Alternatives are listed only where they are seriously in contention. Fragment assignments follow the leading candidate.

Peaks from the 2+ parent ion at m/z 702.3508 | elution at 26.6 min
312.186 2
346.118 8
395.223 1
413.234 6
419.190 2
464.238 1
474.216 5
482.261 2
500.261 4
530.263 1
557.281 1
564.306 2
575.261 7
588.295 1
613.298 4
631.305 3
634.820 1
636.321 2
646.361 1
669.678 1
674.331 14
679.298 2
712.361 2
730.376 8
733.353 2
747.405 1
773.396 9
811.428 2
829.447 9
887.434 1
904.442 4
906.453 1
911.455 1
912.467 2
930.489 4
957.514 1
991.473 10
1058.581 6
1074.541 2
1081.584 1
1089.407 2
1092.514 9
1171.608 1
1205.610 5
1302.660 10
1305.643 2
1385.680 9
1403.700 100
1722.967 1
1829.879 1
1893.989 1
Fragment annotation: b3 = 312.19, y3 = 346.12, b4-H2O = 395.22, b4 = 413.23, int. TSMV = 419.19, y4 = 474.22, b5-H2O = 482.26, b5 = 500.26, int. PLTSM = 530.26, y5 = 575.26, b6-H2O = 613.30, b6 = 631.31, y6 = 674.33, b7-H2O = 712.36, b7 = 730.38, y7 = 773.40, b8-H2O = 811.43, b8 = 829.45, y8 = 904.44, b9-H2O = 912.47, b9 = 930.49, y9 = 991.47, b10 = 1058.58, y10 = 1092.51, y11 = 1205.61, y12 = 1302.66, prec = 1403.70
Interpretation: TPLTSMVVTKPDD
Estimated confidence: very high
Molecular formula: C60H102N14O22S
Theoretical neutral mass: 1402.7014 Da
Precursor mass error: -10.2 ppm
Matched intensity: 85%
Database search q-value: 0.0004
Observed mass: 1402.687 Da
Stretches of unproven order: P11-D13

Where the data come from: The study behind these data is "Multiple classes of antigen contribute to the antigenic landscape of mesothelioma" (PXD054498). Organism: Homo sapiens. The sample: material: pleural effusion cells; clinical group: epithelioid malignant pleural mesothelioma; extract: HLA class I peptides (W6/32 immunoprecipitation). No protease was added before measurement. Data acquired on Bruker Daltonics timsTOF series.